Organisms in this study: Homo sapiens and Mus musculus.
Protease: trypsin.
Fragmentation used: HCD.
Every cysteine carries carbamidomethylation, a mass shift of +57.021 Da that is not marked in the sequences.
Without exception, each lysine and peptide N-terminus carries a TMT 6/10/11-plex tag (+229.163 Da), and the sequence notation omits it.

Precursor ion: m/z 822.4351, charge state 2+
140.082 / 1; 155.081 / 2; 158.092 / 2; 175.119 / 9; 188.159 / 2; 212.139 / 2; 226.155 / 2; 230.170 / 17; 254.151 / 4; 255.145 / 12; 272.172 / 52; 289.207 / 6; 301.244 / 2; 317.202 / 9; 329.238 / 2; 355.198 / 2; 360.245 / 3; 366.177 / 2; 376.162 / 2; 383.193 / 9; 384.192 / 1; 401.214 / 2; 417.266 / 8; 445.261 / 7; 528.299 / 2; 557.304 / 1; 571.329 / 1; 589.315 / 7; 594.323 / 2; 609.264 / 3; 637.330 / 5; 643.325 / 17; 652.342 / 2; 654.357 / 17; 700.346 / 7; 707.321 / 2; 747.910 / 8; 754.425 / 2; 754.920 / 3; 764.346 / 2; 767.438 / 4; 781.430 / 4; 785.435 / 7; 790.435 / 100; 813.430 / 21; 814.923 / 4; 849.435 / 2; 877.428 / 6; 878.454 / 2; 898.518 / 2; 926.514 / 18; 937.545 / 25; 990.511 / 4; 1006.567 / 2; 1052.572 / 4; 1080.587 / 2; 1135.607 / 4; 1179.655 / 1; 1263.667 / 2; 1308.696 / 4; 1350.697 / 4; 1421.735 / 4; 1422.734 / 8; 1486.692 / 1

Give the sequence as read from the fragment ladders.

The precursor sits at m/z 822.4351 with charge 2+, so the neutral mass is 1642.856 Da.

y ladder, starting at 19.018 for water plus a proton, read from the C-terminus:
y1 175.119: +156.101 = R
y2 272.172: +97.053 = P
y3 401.214: +129.042 = E
y ion 557.304: +156.090 = maybe R, or G + V; order not shown
y ion 654.357: +97.053 = P
y ion 767.438: +113.081 = L/I
y ion 937.545: +170.107 = maybe A + V, or G + L/I; order not shown
y ion 1052.572: +115.027 = D
Subtract the last y ion from the whole peptide (MH+): 591.29 = a gap (residues unknown)

We read the b series from the N-terminus, starting from a proton (1.007):
b1 317.202: +316.195 = S with the terminal +229.16
b2 445.261: +128.059 = Q
b4 707.321: +262.060 = maybe D + M(+15.99); order not shown
b5 764.346: +57.025 = G
b6 877.428: +113.082 = L/I
b7 990.511: +113.083 = L/I

From b 445.261, y 1052.572 and the neutral mass: 147.04 = M(+15.99)

Result: SQM[Oxidation]DGLLP[156.090 Da]EPR, incomplete where a mass is shown. L is written for L/I.

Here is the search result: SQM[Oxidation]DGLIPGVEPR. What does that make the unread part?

- GV: calculated 156.090, observed 156.090
Its calculated mass is 1642.855 Da, and the precursor gives 1642.856.

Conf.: 0.99
Assigned peaks:
ion	m/z
internal PG	155.081
y(1)-NH3	158.092
y(1)	175.119
tag ion	230.170
internal PGV	254.151
y(2)-NH3	255.145
y(2)	272.172
a(1)	289.207
b(1)	317.202
internal PGVE	383.193
y(3)-NH3	384.192
y(3)	401.214
a(2)	417.266
b(2)	445.261
b(3)-CH4SO	528.299
y(5)	557.304
y(6)-NH3	637.330
b(4)-CH4SO	643.325
y(6)	654.357
b(5)-CH4SO	700.346
b(4)	707.321
b(5)	764.346
y(7)	767.438
parent-CH4SO++	790.435
parent-H2O++	813.430
a(6)	849.435
b(6)	877.428
b(7)-CH4SO	926.514
y(9)	937.545
b(7)	990.511
y(10)	1052.572
b(9)-CH4SO	1080.587
y(11)-CH4SO	1135.607
b(10)-CH4SO	1179.655
y(12)-CH4SO	1263.667
b(11)-CH4SO	1308.696